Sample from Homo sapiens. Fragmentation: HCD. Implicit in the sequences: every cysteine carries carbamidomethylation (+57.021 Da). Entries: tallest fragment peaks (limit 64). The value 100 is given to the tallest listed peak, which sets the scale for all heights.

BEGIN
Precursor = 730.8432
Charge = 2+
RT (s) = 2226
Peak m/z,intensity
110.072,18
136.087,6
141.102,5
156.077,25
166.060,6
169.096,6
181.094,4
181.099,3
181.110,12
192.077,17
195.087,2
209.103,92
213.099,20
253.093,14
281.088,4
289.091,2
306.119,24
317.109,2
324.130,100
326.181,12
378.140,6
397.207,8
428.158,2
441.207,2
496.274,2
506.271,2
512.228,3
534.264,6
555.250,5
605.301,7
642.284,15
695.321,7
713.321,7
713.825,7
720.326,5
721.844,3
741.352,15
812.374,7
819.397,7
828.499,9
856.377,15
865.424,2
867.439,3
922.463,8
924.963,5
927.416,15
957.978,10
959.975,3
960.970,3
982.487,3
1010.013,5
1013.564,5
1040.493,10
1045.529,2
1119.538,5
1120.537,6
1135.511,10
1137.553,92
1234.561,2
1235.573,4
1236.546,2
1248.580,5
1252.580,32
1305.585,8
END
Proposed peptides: {"AHDPLADVSNDLGH": "confident, 99%"}
PTMs: none; Elemental formula: C61H93N19O23; Calculated monoisotopic mass: 1459.6692 Da; Precursor error: +1.8 ppm; Share of listed intensity explained: 80%; Backbone bonds with an ion: 13 of 13; Protein match: RNA polymerase II elongation factor ELL (ELL, P55199); Protein's organism: Homo sapiens
Marked peaks:
110.072	Imm-H
156.077	y1
181.110	a2
195.087	y2-H2O
209.103	b2
213.099	y2
253.093	int HD
306.119	b3-H2O
317.109	int SND
324.130	b3
326.181	y3
397.207	int DPLA
441.207	y4
496.274	int PLADV
506.271	a5
534.264	b5
555.250	y5
605.301	b6
642.284	y6
695.321	y13^2+
720.326	b7
721.844	prec-H2O^2+
741.352	y7
819.397	b8
856.377	y8
927.416	y9
1040.493	y10
1119.538	y11-H2O
1120.537	y11-NH3
1135.511	b11
1137.553	y11
1234.561	y12-H2O
1248.580	b12
1252.580	y12
1305.585	b13